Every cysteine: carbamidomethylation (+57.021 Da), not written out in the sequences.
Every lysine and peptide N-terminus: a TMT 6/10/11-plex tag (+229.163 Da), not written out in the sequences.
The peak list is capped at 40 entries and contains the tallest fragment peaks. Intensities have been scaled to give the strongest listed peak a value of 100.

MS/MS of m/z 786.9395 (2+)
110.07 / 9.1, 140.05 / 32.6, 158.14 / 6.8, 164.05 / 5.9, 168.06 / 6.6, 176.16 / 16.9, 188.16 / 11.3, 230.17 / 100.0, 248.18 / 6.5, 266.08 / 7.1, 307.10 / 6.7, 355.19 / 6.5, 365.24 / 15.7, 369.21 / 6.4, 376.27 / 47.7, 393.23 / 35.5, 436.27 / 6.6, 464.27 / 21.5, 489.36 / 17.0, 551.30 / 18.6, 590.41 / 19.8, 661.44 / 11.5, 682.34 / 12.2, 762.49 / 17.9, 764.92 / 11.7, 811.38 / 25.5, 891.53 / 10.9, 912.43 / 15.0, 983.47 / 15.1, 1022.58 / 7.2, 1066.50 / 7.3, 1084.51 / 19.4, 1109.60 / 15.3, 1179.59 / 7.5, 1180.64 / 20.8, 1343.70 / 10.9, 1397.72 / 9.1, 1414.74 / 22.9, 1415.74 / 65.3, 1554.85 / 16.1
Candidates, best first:
1. YASMETATLK, probability 0.99
PTMs: only the fixed ones
Monoisotopic mass: 1571.8635 Da
Precursor error: +0.6 ppm
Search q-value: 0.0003
Protein: Transglutaminase-like domain-containing protein (NEMVEDRAFT_v1g97278, A7RXW8)
Residues: 566-575
Precursor neutral mass: 1571.864 Da
Labelled peaks: {"230.17": "whole tag", "365.24": "a(1)", "376.27": "y(1)", "393.23": "b(1)", "436.27": "a(2)", "464.27": "b(2)", "489.36": "y(2)", "551.30": "b(3)", "590.41": "y(3)", "661.44": "y(4)", "682.34": "b(4)", "762.49": "y(5)", "811.38": "b(5)", "891.53": "y(6)", "912.43": "b(6)", "983.47": "b(7)", "1022.58": "y(7)", "1066.50": "b(8)-H2O", "1084.51": "b(8)", "1109.60": "y(8)", "1179.59": "b(9)-H2O", "1180.64": "y(9)"}

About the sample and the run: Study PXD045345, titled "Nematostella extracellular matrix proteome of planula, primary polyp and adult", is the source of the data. Sample from Nematostella vectensis. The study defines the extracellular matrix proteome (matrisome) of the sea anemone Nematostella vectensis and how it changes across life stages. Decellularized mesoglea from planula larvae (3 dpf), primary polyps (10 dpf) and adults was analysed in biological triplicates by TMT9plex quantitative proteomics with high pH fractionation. Sample details: material: decellularized mesoglea (extracellular matrix). The proteins underwent trypsin digestion. For these measurements the instrument was Q Exactive.